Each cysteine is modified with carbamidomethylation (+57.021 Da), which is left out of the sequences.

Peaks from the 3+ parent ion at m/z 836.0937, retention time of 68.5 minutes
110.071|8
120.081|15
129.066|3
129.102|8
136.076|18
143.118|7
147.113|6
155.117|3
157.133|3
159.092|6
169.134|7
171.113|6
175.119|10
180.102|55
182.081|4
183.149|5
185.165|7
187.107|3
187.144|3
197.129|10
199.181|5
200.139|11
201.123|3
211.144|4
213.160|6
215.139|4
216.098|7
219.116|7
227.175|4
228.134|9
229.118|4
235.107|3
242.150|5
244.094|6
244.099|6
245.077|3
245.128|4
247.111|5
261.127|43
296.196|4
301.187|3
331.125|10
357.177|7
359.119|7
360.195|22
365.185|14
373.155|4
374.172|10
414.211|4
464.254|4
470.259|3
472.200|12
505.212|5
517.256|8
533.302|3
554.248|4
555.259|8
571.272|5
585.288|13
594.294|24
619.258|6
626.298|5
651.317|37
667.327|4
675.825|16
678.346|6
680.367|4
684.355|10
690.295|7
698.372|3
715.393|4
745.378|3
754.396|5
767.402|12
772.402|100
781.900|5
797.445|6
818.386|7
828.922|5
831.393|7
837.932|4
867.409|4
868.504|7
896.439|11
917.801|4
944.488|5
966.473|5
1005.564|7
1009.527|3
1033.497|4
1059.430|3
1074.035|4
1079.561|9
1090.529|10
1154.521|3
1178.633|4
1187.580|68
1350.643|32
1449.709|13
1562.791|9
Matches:
1. LM[+15.9949]VLDDQILVYPGHESFTSIGR 99%
Precursor mass error: +0.8 ppm
Matched intensity: 42%
Cleavages seen: 14 of 21
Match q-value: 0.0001
From protein: MBL fold metallo-hydrolase (GQ588_08910, A0A857DIV8)
Residues: 175-196
Observed mass: 2505.259 Da
Explained peaks: H immonium (110.07); F immonium (120.08); Y immonium (136.08); y1 (175.12); b2-CH4SO (197.13); b2 (261.13); b3-CH4SO (296.20); internal DQI (357.18); internal DDQ (359.12); b3 (360.20); internal DQIL (470.26); internal LDDQ (472.20); y9²⁺ (517.26); y5 (533.30); y11-H2O²⁺ (585.29); y11²⁺ (594.29); y12²⁺ (675.83); y6 (680.37); y7 (767.40); y14²⁺ (781.90); b7 (831.39); y8 (896.44); b8 (944.49); y9 (1033.50); y19²⁺ (1074.04); y10 (1090.53); y11 (1187.58); y12 (1350.64); y13 (1449.71); y14 (1562.79)

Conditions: Sampled organism(s): Dehalobacter restrictus. The digestion used trypsin. MS2 spectra: HCD, acquired on Orbitrap Exploris 480.